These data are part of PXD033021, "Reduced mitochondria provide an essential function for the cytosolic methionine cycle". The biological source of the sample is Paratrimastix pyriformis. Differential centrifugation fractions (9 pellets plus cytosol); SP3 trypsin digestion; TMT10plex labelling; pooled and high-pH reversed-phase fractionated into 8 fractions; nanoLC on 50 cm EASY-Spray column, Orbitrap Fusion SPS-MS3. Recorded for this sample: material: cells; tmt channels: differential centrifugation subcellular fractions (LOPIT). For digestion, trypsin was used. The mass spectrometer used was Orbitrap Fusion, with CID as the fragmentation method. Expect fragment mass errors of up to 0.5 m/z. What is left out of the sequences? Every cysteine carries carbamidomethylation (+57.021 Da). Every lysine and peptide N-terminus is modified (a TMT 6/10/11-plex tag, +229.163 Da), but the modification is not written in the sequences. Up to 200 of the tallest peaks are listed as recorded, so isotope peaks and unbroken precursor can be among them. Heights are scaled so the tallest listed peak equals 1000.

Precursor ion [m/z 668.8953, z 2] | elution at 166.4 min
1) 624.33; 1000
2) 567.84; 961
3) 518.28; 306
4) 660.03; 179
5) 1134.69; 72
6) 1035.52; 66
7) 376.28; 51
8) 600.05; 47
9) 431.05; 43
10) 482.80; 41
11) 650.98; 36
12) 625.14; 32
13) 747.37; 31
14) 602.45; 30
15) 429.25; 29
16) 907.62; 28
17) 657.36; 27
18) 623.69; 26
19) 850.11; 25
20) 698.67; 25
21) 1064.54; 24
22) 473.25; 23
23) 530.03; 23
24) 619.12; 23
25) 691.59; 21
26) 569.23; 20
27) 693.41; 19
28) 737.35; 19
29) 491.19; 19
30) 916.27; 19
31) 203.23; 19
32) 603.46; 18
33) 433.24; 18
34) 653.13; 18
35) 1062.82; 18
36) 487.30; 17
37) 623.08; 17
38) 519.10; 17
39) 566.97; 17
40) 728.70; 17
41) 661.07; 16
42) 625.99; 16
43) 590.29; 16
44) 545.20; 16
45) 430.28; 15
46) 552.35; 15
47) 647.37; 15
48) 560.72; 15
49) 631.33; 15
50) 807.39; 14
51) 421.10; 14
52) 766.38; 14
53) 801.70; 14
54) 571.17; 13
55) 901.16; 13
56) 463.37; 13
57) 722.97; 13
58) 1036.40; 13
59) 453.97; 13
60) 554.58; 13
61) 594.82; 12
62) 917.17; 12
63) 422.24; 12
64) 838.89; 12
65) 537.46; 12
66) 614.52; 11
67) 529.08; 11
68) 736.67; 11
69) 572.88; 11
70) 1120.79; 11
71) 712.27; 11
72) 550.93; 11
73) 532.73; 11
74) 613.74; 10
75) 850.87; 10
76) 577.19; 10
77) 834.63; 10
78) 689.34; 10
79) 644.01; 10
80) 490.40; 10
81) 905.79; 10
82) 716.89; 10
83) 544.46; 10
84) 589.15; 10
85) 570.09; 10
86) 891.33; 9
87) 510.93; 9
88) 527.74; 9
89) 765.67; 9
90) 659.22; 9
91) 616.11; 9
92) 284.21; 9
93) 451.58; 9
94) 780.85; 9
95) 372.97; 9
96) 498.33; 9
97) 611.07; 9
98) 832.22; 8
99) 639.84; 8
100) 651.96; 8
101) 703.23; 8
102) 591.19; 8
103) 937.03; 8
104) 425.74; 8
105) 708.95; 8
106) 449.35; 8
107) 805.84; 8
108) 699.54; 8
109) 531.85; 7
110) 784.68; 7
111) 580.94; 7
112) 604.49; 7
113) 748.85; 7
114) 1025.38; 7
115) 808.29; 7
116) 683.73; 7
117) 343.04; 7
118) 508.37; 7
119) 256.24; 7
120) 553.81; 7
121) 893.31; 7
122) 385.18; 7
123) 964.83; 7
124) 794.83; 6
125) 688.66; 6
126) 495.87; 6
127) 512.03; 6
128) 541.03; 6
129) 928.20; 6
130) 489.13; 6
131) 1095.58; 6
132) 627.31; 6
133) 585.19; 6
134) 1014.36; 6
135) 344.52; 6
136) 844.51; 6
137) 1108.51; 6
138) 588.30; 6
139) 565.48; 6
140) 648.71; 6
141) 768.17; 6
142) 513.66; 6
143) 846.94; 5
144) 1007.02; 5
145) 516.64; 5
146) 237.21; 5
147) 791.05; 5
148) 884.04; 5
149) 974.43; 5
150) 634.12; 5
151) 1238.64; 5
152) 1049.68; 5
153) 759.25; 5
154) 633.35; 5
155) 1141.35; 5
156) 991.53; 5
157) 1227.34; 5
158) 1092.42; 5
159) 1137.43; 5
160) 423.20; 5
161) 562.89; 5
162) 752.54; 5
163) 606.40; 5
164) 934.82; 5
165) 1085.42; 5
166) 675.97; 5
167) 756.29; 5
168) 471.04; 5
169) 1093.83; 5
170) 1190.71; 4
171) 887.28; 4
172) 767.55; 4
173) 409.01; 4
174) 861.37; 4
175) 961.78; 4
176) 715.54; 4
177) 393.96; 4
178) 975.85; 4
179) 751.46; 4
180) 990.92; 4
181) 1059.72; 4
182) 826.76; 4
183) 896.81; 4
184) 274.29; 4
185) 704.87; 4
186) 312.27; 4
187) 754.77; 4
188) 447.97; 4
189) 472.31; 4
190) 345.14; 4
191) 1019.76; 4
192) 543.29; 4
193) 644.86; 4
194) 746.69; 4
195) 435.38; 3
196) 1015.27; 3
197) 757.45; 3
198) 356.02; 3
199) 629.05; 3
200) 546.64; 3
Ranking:
1. NFVFLGGAVLA, good, 90%
Mods: only the fixed ones
Theoretical neutral mass: 1335.7754 Da
Precursor mass error: +0.5 ppm
Matched intensity: 9%
Backbone bonds with an ion: 4 of 10
Source protein: Actin-related protein 2 (PAPYR_10373, A0ABQ8U604)
Residues: 364-374
Precursor neutral mass: 1335.776 Da
Specificity: one end was not made by the enzyme
Stretches of unproven order: N1-V3, F4-G6, G7-A8, L10-A11
Labelled peaks: y8 = 747.37; b6 = 907.62; b8 = 1035.52; b9 = 1134.69; b2-H2O = 473.25; precursor-H2O²⁺ = 660.03; b8 iso1 = 1036.40